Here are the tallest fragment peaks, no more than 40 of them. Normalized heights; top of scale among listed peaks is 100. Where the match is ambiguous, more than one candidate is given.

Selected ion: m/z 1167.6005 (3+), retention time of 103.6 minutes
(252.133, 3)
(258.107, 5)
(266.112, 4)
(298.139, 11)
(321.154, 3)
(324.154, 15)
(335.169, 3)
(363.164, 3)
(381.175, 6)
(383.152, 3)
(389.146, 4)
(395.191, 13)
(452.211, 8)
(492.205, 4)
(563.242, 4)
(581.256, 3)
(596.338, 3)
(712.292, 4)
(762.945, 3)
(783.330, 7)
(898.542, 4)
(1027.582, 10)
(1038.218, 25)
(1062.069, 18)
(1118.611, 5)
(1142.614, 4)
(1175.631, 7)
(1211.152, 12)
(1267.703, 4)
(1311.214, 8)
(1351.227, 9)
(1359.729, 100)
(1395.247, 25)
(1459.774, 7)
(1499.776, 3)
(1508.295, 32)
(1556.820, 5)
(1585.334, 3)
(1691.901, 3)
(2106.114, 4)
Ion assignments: internal GPP 252.13 | internal EQ 258.11 | internal PEA 298.14 | internal PPE 324.15 | internal EGPP 381.18 | b4 389.15 | internal PPEA 395.19 | internal PSLANL 596.34 | b7 712.29 | y12(2+) 762.95 | b8 783.33 | y7 898.54 | y8 1027.58 | y16(2+) 1062.07 | y17(2+) 1118.61 | y9 1142.61 | y18(2+) 1175.63 | y19(2+) 1211.15 | y20(2+) 1267.70 | y21(2+) 1311.21 | y22-NH3(2+) 1351.23 | y22(2+) 1359.73 | y23(2+) 1395.25 | y24(2+) 1459.77 | y25-NH3(2+) 1499.78 | y25(2+) 1508.30 | y26(2+) 1556.82 | y27(2+) 1585.33 | y16-NH3 2106.11
Best match: MAEGPPEAPSLANLPWWELLRDEQLQQLIR - 99%
Formula: C158H246N42O46S
Calculated monoisotopic mass: 3499.7922 Da
Error: -3.6 ppm
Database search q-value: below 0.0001
Protein match: RND efflux system, outer membrane factor lipoprotein (ttgC, A0A0K2G6B8)
Protein's organism: Nitrospira moscoviensis
Measured neutral mass: 3499.780 Da
Order not shown by the fragments: M1-E3, P15-E18, L19-R21, Q24-R30

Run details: This one is from Nitrospira moscoviensis. Recorded for this sample: run type: fraction series; strain: M-1; genome: NZ_CP011801.1; material: cells; medium: NOB mineral salts medium with nitrite; setting: membrane bioreactor, steady state; extract: soluble protein fraction, high pH reversed-phase fractionated; fraction: high pH fraction 8. Proteins were cut into peptides with trypsin. MS used: Q Exactive.